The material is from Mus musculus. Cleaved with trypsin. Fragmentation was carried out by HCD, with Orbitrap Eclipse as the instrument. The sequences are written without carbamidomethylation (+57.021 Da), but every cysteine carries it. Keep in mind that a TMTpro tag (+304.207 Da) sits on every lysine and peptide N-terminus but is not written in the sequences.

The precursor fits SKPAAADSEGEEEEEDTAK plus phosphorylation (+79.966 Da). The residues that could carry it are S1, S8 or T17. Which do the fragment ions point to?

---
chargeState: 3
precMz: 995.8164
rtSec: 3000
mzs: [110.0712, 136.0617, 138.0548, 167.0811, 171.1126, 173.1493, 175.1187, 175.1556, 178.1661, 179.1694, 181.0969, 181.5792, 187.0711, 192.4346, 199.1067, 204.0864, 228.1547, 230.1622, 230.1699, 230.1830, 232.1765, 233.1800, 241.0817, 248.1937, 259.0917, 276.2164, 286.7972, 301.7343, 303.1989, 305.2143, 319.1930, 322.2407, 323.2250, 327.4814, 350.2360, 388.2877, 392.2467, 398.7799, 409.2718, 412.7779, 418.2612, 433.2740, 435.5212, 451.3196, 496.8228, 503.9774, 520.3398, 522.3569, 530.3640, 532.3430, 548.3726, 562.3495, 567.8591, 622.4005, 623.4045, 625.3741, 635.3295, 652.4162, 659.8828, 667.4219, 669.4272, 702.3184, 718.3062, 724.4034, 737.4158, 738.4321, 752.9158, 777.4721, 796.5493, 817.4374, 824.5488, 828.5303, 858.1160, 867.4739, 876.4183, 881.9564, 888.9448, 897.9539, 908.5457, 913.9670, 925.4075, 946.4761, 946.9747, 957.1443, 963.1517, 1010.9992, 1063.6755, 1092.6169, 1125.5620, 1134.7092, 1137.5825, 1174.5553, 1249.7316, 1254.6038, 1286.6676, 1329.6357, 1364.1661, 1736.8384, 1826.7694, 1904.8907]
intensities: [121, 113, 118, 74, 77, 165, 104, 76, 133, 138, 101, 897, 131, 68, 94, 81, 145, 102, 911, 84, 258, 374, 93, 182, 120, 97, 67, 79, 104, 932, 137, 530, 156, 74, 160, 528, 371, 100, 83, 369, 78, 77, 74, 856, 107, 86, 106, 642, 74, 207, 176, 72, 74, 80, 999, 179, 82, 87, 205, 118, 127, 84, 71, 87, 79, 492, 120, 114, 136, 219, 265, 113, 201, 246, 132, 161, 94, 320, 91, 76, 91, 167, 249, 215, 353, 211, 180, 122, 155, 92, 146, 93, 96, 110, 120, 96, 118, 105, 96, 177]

Looking at b1 at 392.2467, b2++ at 412.7779 and b2 at 824.5488, the match is with S8, not with S1. Putting the modification on S8 matches y3 at 623.4045, y4 at 738.4321 and y5 at 867.4739; putting it on T17 does not. The modification is on S8: SKPAAADS(+79.97)EGEEEEEDTAK.

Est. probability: 99%
Ion assignments: y3-H2O++ (303.1989), intact tag (305.2143), b1 (392.2467), b2++ (412.7779), y1 (451.3196), b4++ (496.8228), y2 (522.3569), b5++ (532.3430), b6++ (567.8591), y3 (623.4045), b7++ (625.3741), b8-H3PO4++ (659.8828), b9-H3PO4++ (724.4034), y4 (738.4321), b10-H3PO4++ (752.9158), a2 (796.5493), b11-H3PO4++ (817.4374), b2 (824.5488), y5 (867.4739), b12-H3PO4++ (881.9564), b13-H3PO4++ (946.4761), b13-H3PO4++ isotope (946.9747), parent-H3PO4+++ (963.1517), b14-H3PO4++ (1010.9992), b5 (1063.6755), y7 (1125.5620), b6 (1134.7092), b7 (1249.7316), y8 (1254.6038)